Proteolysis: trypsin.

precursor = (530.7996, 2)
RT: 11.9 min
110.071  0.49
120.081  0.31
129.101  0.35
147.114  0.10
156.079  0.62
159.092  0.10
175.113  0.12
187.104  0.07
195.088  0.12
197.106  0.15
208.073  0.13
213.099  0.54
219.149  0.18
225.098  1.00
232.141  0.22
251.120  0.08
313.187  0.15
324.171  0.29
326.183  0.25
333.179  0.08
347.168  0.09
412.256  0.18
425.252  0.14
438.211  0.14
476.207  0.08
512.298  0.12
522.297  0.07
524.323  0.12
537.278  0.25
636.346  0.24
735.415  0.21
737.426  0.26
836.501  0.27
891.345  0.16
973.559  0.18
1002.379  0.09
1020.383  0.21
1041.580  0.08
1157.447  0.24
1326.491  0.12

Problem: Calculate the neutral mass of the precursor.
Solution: From (m/z − 1.00728) × 2 we get 1059.585 Da.

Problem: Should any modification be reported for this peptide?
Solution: No, none.

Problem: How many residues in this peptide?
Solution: 10 residues in total.

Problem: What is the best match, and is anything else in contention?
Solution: SHVNVVVIGH - 99%

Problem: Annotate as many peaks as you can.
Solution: imm. H 110.071, y1 156.079, y2-H2O 195.088, a2 197.106, y2 213.099, b2 225.098, int VNV 313.187, b3 324.171, y3 326.183, int VNVV 412.256, y4 425.252, b4 438.211, y5 524.323, b5 537.278, b6 636.346, b7 735.415, y7 737.426, y8 836.501, y9 973.559